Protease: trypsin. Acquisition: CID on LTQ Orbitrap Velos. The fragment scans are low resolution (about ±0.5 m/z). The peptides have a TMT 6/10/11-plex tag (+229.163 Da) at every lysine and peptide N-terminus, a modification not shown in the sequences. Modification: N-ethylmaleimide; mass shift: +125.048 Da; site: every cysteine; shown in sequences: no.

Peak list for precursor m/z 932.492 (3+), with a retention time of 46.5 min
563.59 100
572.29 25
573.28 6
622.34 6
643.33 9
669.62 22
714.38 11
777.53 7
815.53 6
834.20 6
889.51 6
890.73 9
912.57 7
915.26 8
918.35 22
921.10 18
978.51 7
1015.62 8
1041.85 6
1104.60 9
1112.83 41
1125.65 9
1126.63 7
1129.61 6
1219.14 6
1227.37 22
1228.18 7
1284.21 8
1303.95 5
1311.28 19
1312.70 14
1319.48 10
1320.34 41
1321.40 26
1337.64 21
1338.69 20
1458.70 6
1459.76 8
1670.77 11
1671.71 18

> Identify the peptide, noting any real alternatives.
IGGDAATTVNNNTPDFGFGGQKR
Assignment confidence: 99%

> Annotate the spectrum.
y8 2+ = 563.59, b4 = 572.29, b4 M+1 = 573.28, b11 2+ = 622.34, b5 = 643.33, y10 2+ = 669.62, b6 = 714.38, b7 = 815.53, y13 2+ = 834.20, y14 2+ = 890.73, y7 = 978.51, b9 = 1015.62, y17 2+ = 1041.85, y19 2+ = 1112.83, y8 = 1125.65, y8 M+1 = 1126.63, b10 = 1129.61, y22 2+ = 1227.37, b22 2+ = 1311.28, y10 = 1337.64, y10 M+1 = 1338.69, b13 = 1458.70, b15 = 1670.77

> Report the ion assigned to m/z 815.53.
m/z: 815.53 | Ion: b7 | Description: the first 7 residues (IGGDAAT), charge 1+

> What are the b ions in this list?
b4, b5, b6, b7, b9, b10, b11, b13, b15 and b22.